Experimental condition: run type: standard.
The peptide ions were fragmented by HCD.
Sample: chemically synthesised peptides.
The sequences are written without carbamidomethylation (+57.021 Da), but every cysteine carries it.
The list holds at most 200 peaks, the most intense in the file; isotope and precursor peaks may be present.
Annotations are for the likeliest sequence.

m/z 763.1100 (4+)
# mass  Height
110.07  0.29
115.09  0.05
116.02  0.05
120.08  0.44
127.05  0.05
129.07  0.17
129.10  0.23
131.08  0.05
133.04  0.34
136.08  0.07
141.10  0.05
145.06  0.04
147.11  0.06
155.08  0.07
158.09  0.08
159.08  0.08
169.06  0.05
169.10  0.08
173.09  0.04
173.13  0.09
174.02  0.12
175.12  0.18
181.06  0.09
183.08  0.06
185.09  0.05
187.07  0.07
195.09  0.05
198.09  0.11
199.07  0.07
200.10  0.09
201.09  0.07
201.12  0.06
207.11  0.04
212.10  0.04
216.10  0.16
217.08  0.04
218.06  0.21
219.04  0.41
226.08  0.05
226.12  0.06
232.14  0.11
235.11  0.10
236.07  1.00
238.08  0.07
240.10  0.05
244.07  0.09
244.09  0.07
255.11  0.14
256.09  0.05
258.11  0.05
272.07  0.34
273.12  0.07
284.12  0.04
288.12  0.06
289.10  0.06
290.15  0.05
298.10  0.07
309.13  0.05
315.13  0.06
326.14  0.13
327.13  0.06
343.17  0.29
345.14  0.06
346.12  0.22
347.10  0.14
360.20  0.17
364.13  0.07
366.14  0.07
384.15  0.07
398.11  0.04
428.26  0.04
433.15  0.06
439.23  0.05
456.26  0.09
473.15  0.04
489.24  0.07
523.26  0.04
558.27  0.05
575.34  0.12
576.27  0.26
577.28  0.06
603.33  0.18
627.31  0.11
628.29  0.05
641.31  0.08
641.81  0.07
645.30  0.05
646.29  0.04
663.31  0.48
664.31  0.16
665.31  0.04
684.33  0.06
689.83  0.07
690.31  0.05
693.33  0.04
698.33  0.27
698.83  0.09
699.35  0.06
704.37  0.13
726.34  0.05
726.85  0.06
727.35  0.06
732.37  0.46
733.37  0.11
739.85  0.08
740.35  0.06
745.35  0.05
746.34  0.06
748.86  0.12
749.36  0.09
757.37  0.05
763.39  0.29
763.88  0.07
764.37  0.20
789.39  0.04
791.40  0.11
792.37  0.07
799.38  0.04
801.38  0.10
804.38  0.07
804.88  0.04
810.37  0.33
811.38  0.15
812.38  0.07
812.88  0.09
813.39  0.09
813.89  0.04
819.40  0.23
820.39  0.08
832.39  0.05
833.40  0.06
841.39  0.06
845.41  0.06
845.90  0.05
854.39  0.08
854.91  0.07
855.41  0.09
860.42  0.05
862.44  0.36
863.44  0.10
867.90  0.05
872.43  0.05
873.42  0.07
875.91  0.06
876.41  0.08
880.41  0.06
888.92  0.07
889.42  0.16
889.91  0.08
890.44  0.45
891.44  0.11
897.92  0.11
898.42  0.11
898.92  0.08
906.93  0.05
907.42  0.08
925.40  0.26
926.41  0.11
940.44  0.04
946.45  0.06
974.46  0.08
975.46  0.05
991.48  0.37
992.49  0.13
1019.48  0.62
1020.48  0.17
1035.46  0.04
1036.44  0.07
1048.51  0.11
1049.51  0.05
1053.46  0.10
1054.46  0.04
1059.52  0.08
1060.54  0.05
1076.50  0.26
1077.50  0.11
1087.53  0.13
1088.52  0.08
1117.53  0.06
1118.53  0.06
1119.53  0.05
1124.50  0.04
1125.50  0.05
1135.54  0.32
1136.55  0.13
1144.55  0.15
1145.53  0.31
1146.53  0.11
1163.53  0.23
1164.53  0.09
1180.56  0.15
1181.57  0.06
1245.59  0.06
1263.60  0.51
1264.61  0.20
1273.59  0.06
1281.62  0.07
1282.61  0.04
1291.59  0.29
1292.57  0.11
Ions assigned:
175.12 → y1
232.14 → y2
360.20 → y3
489.24 → y4
576.27 → y5
663.31 → y6
810.37 → y7
925.40 → y8
1053.46 → y9
1124.50 → y10
726.34 → y20(3+)
201.12 → b2
974.46 → b8
1087.53 → b9
1144.55 → b10
1281.62 → b11
641.31 → b11(2+)
698.33 → b12(2+)
748.86 → b13(2+)
812.88 → b14(2+)
906.93 → b16(2+)
854.39 → b23(3+)
158.09 → y1-NH3
343.17 → y3-NH3
558.27 → y5-H2O
645.30 → y6-H2O
646.29 → y6-NH3
792.37 → y7-H2O
1035.46 → y9-H2O
1036.44 → y9-NH3
875.91 → y16-H2O(2+)
1263.60 → b11-H2O
689.83 → b12-NH3(2+)
739.85 → b13-H2O(2+)
804.38 → b14-NH3(2+)
854.91 → b15-NH3(2+)
897.92 → b16-H2O(2+)
173.13 → a2
946.45 → a8
315.13 → AQD internal
327.13 → SEQ-H2O internal
345.14 → SEQ internal
110.07 → H immonium
120.08 → F immonium
133.04 → C(cam) immonium
577.28 → y5 isotope
664.31 → y6 isotope
665.31 → y6 2nd isotope
698.83 → b12(2+) isotope
740.35 → b13-H2O(2+) isotope
749.36 → b13(2+) isotope
804.88 → b14-NH3(2+) isotope
811.38 → y7 isotope
812.38 → y7 2nd isotope
813.39 → b14(2+) isotope
813.89 → b14(2+) 2nd isotope
855.41 → b15-NH3(2+) isotope
876.41 → y16-H2O(2+) isotope
898.42 → b16-H2O(2+) isotope
898.92 → b16-H2O(2+) 2nd isotope
926.41 → y8 isotope
975.46 → b8 isotope
1054.46 → y9 isotope
1125.50 → y10 isotope
1264.61 → b11-H2O isotope
1282.61 → b11 isotope
Call: LSNCRQNTLGHNTQTSIAQDFSSEQGR (99%)
PTMs: only the fixed ones
Chemical formula: C122H197N43O47S
Calculated mass: 3048.4068 Da
Mass error: +1.4 ppm
Bonds covered: 20 of 26
Measured neutral mass: 3048.411 Da
Order not fixed by the main ion series: L1-S2, N3-N7, T15-S16